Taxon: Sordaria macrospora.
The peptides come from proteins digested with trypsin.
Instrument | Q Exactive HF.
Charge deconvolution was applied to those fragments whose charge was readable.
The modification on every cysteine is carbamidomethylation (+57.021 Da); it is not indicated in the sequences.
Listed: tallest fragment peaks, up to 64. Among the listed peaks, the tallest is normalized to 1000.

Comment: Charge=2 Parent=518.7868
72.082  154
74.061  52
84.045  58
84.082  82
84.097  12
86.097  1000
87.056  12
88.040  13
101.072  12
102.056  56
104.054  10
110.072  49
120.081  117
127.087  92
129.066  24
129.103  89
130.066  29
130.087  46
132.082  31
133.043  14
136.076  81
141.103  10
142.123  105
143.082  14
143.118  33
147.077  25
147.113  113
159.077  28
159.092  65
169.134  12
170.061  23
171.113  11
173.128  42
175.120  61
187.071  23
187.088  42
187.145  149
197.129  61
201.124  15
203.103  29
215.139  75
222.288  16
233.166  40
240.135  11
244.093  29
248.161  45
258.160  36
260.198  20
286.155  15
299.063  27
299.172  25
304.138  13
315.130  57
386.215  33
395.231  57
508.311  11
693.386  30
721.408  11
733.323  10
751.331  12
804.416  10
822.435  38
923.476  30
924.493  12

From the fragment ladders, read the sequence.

Precursor record: m/z 518.7868 | charge 2+ | neutral mass 1035.559 Da.

y ladder as read from the C-terminus, with water plus a proton (19.018) as the base:
y1 147.113: +128.095 = K
y2 248.161: +101.048 = T
y3 395.231: +147.070 = F
y4 508.311: +113.080 = L/I
y6 693.386: +185.075 = a gap that may be A + N, or G + Q (this step gives no order)
y7 822.435: +129.049 = E
y8 923.476: +101.041 = T
Interval from the last y ion to the full peptide (MH+): 113.09 = L/I

These singly charged ions give only part of the sequence: LTE[185.075]LFTK. Leu and Ile weigh the same, so both are written L.

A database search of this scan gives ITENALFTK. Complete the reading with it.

Gap 185.075 -> NA (185.080)
Peptide mass: 1035.560 Da (calculated).

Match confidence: 99%
Peak annotations:
86.097,imm. L/I
187.145,a(2)
120.081,imm. F
147.113,y(1)
129.103,y(1)-H2O
84.082,imm. K-NH3
215.139,b(2)
197.129,b(2)-H2O
84.045,imm. E-H2O
395.231,y(3)
315.130,int(ENA)
102.056,imm. E
74.061,imm. T
130.087,y(1)-NH3
248.161,y(2)
822.435,y(7)
693.386,y(6)
923.476,y(8)
244.093,int(EN)
299.172,int(NAL)
87.056,imm. N
508.311,y(4)
804.416,y(7)-H2O